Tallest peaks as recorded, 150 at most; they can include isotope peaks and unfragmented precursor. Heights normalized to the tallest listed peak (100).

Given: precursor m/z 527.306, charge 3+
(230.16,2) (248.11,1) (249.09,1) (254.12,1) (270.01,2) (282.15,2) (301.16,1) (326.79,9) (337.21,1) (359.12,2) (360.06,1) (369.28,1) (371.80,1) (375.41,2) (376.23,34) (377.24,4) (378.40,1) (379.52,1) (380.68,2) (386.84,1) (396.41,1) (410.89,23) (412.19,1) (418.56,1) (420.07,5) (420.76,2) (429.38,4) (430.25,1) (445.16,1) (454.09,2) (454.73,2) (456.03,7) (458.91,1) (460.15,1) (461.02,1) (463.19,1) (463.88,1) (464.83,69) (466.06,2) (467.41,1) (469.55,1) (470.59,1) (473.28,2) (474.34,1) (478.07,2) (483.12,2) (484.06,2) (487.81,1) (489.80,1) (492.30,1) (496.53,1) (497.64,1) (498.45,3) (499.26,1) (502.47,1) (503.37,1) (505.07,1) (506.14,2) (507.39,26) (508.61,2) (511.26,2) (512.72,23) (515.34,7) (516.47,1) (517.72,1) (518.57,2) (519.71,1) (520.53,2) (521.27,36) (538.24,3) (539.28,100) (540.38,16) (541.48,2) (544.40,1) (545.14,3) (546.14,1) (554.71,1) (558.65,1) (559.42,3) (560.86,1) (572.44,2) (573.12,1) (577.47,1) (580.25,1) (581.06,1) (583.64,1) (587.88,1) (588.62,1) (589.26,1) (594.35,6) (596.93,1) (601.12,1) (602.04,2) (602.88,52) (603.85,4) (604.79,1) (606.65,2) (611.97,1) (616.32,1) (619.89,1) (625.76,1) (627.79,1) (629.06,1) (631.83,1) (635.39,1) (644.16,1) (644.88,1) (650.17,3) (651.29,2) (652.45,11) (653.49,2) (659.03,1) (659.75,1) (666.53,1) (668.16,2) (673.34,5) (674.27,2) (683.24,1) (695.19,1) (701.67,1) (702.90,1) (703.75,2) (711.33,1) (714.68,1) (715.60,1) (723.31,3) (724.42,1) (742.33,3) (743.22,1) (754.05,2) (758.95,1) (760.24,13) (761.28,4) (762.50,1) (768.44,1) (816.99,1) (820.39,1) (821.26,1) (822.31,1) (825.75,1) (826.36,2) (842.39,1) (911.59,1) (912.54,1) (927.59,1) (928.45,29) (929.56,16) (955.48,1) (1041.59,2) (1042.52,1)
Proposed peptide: [TMT6plex]-ETVNSPAIYK[TMT6plex]
ID confidence: 0.99
Alternative assignments: none in contention
Modifications: a TMT 6/10/11-plex tag on the N-terminus and a TMT 6/10/11-plex tag on K10; Chemical formula: C66[13C]8H120N14[15N]2O21; Monoisotopic mass: 1578.9023 Da; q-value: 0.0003; Species: Homo sapiens; Precursor neutral mass: 1578.896 Da; Residues whose order the peaks leave open: E1-V3
Ions assigned: 326.79 = y3++ | 376.23 = y1 | 377.24 = y1 iso1 | 410.89 = y5++ | 429.38 = b6++ | 464.83 = b7++ | 512.72 = b8-H2O++ or b8-NH3++ | 539.28 = y2 | 540.38 = y2 iso1 | 559.42 = b3 | 602.88 = b9++ | 652.45 = y3 | 653.49 = y3 iso1 | 673.34 = b4 | 674.27 = b4 iso1 | 723.31 = y4 | 724.42 = y4 iso1 | 742.33 = b5-H2O | 743.22 = b5-H2O iso1 | 760.24 = b5 | 761.28 = b5 iso1 | 928.45 = b7 | 929.56 = b7 iso1 | 1041.59 = b8 | 1042.52 = b8 iso1

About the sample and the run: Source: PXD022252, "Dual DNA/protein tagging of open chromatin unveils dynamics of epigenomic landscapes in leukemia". The origin of the sample is Homo sapiens. The proteins were cleaved with trypsin. Fragmentation by CID; spectra measured on LTQ Orbitrap. Fragment m/z values are accurate only to about 0.5.